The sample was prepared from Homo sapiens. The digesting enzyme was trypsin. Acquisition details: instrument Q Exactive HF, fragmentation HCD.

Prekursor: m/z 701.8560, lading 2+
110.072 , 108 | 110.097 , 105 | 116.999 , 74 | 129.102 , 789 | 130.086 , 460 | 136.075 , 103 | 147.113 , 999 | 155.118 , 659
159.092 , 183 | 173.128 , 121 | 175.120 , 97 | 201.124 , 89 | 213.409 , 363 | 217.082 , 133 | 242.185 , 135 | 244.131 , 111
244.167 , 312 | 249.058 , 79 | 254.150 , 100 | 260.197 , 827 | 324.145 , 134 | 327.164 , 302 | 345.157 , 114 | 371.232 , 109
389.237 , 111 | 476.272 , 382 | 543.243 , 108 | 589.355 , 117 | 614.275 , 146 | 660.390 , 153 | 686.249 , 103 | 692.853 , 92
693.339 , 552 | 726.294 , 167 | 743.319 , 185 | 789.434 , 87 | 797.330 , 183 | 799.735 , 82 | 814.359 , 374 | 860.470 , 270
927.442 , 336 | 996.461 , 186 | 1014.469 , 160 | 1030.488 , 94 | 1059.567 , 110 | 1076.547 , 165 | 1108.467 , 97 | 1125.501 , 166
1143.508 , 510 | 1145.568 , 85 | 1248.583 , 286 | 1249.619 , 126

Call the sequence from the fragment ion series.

The neutral mass calculated from the precursor m/z 701.8560 and charge 2+ is 1401.697 Da.

y ladder, starting at 19.018 for water plus a proton, read from the C-terminus:
y1 147.113: +128.095 = K
y2 260.197: +113.084 = L/I
y3 389.237: +129.040 = E
y4 476.272: +87.035 = S
y5 589.355: +113.083 = L/I
y6 660.390: +71.035 = A
y7 789.434: +129.044 = E
y8 860.470: +71.036 = A
y10 1076.547: +216.077 = a gap, perhaps D + T, or E + S
y12 1248.583: +172.036 = a gap, perhaps D + G
Interval from the last y ion to the full peptide (MH+): 154.12 = K with the terminal +26.02

b ions: N-terminus first, starting mass one proton (1.007):
b1 155.118: +154.111 = K with the terminal +26.02
b3 327.164: +172.046 = a gap, perhaps D + G
b5 543.243: +216.079 = a gap, perhaps D + T, or E + S
b6 614.275: +71.032 = A
b7 743.319: +129.044 = E
b8 814.359: +71.040 = A
b9 927.442: +113.083 = L/I
b10 1014.469: +87.027 = S
b11 1143.508: +129.039 = E
From the last b ion up to MH+ less water: 241.19 = a gap, perhaps K + L/I

Sequence with mass gaps: [Delta:H(2)C(2)]-K<gap 172.046><gap 216.079>AEALSELK. L stands for leucine or isoleucine, which have the same mass.

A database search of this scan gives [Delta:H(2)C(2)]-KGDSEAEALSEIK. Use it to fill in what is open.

172.046 = GD (calculated 172.048)
216.079 = SE (calculated 216.075)
Whole peptide: calculated 1401.699 Da, measured 1401.697.

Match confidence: high
Peaks accounted for: 147.113 = y1, 260.197 = y2, 389.237 = y3, 476.272 = y4, 589.355 = y5, 660.390 = y6, 789.434 = y7, 860.470 = y8, 1076.547 = y10, 1248.583 = y12, 155.118 = b1, 327.164 = b3, 543.243 = b5, 614.275 = b6, 743.319 = b7, 814.359 = b8, 927.442 = b9, 1014.469 = b10, 1143.508 = b11, 129.102 = y1-18, 130.086 = y1-17, 242.185 = y2-18, 371.232 = y3-18, 726.294 = b7-17, 797.330 = b8-17, 996.461 = b10-18, 1125.501 = b11-18, 692.853 = prec-18^2+, 693.339 = prec-17^2+, 173.128 = int LS-28, 201.124 = int LS, 217.082 = int SE